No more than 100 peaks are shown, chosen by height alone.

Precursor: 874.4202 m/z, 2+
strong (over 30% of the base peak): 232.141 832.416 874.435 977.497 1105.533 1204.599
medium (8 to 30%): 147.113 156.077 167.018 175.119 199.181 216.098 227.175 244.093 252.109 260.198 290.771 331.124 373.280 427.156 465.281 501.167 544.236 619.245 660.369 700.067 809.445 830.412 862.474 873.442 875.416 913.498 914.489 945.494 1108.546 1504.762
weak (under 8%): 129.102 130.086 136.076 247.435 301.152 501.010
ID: NESNVVC[Carbamidomethyl]LGN[Deamidated]SIIDGR, 98%
PTMs: carbamidomethylation on C7 and deamidation on N10; Calculated mass: 1746.8207 Da; Precursor error: +3.0 ppm; Backbone bonds with an ion: 9 of 15; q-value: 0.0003; Precursor neutral mass: 1746.826 Da
Peak labels: y11 = 1204.60, y10 = 1105.53, y2 = 232.14, y8 = 832.42, y6 = 660.37, int(II-CO) = 199.18, b5 = 544.24, b2 = 244.09, int(II) = 227.18, a2 = 216.10, y9 = 945.49, y1 = 175.12, b4-H2O = 427.16, b3 = 331.12, int(SNV) = 301.15

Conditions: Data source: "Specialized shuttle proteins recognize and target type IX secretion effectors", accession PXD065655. Taxonomy: Flavobacterium johnsoniae. Recorded for this sample: strain: CJ1827 (streptomycin-resistant derivative of ATCC 17061); material: cell lysate; medium: Casitone Yeast Extract (CYE); extract: anti-GFP co-immunoprecipitation after DSSO cross-linking. Peptides were generated by digestion with trypsin. Instrument for these spectra: Q Exactive Plus. The software merged each recognised isotope cluster into one peak at charge 1.